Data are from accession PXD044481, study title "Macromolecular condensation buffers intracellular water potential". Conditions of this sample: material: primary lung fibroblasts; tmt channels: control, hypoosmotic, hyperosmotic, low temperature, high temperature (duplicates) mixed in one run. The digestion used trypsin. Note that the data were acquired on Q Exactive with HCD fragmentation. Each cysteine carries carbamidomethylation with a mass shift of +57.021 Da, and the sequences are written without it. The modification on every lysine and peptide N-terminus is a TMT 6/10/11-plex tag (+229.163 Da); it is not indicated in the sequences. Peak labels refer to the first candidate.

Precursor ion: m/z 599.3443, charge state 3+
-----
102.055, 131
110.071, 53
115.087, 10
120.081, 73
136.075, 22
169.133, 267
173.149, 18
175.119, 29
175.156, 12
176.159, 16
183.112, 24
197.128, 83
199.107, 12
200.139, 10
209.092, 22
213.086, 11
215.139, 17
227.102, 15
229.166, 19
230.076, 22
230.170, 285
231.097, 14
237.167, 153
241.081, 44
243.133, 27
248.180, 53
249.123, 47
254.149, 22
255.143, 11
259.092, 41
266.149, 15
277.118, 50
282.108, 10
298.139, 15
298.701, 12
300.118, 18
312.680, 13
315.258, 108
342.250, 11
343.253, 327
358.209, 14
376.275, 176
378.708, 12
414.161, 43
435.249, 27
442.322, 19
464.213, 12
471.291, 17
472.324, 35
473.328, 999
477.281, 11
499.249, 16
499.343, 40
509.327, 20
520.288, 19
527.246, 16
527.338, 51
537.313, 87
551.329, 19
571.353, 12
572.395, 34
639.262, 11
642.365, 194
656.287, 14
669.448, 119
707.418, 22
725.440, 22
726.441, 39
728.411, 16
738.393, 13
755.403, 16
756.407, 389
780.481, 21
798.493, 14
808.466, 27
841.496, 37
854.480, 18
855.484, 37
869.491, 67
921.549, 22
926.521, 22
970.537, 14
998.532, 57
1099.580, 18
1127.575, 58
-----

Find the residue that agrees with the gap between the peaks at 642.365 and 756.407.
Delta = 114.042; match: asparagine (N) (residue mass 114.043).

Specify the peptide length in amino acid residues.
12 residues.

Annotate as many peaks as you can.
y2+ 473.328
b5+ 756.407
b1+ 343.253
whole tag 230.170
internal PV-CO 169.133
b4+ 642.365
y1+ 376.275
y2++ 237.167
immonium E 102.055
y4+ 669.448
a1+ 315.258
internal PV 197.128
b6+ 869.491
b8+ 1127.575
b7+ 998.532
b3+ 527.338
internal EE-H2O 241.081
internal PSDN 414.161
internal EE 259.092
a3+ 499.343
a6+ 841.496
y3+ 572.395
internal LE 243.133
internal EP-H2O 209.092
internal DN 230.076
y5-H2O+ 780.481
b3-H2O+ 509.327
a8+ 1099.580
internal PSD 300.118
internal LE-CO 215.139
a5+ 728.411
internal PSDNL 527.246
internal EP 227.102
y5+ 798.493
a7+ 970.537
internal PSDNLE 656.287
internal EE-CO 231.097
b5-H2O+ 738.393
internal EP-CO 199.107
internal PSD-H2O 282.108

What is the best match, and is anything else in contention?
IPSDNLEEPVPK
Confidence in the match: 0.99

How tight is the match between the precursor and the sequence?
Theory gives m/z 599.3450; the error is then -1.2 ppm.

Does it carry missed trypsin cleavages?
No.

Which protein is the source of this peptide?
Activity-dependent neuroprotector homeobox protein (Adnp, Q9Z103), residues 902 to 913.

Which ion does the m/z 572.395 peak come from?
m/z 572.395 is due to y3+, that is, the last 3 residues (VPK), charge 1+.